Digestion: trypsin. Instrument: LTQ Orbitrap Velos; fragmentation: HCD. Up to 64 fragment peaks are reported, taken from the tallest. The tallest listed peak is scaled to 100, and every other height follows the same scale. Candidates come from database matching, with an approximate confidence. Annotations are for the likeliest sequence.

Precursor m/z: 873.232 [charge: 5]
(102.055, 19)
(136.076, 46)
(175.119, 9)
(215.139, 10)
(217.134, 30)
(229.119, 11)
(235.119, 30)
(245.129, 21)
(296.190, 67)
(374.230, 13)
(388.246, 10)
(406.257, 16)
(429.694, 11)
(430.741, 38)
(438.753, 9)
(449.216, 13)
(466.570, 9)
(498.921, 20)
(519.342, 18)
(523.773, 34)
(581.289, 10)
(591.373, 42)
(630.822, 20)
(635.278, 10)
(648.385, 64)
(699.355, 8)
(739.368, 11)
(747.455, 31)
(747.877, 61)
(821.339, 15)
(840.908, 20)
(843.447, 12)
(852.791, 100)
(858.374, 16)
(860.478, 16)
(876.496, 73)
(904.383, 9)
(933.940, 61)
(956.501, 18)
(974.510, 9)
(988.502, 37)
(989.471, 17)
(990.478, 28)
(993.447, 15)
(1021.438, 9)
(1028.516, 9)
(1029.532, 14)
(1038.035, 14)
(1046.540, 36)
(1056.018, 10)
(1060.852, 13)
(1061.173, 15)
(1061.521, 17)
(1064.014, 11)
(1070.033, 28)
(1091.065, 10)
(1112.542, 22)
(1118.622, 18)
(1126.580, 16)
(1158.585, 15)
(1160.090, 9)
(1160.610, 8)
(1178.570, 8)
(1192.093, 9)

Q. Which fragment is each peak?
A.
* 102.055 = immonium E
* 136.076 = immonium Y
* 175.119 = y1
* 217.134 = internal-PF-CO
* 229.119 = internal-EV
* 235.119 = internal-PH
* 245.129 = internal-PF
* 296.190 = y4²⁺
* 406.257 = b1
* 430.741 = y7²⁺
* 449.216 = internal-PHVD
* 466.570 = y12³⁺
* 498.921 = y13³⁺
* 519.342 = b2
* 523.773 = y9²⁺
* 581.289 = y10²⁺
* 591.373 = y4
* 630.822 = y11²⁺
* 635.278 = internal-PHVDGE
* 648.385 = b3
* 699.355 = y12²⁺
* 739.368 = y13-NH3²⁺
* 747.455 = b4
* 747.877 = y13²⁺
* 840.908 = y15²⁺
* 843.447 = y7-NH3
* 860.478 = y7
* 876.496 = b5
* 933.940 = y17²⁺
* 988.502 = b15²⁺
* 990.478 = y18²⁺
* 1046.540 = y9
* 1061.521 = b16-NH3²⁺
* 1064.014 = y19²⁺
* 1070.033 = b16²⁺
* 1112.542 = y20²⁺
* 1118.622 = b7
* 1192.093 = b18²⁺

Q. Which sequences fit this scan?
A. (itraq8)-TLEVEIEPGVRDGM(ox)EYPFIGEGEPHVDGEPGDLRFR [98%]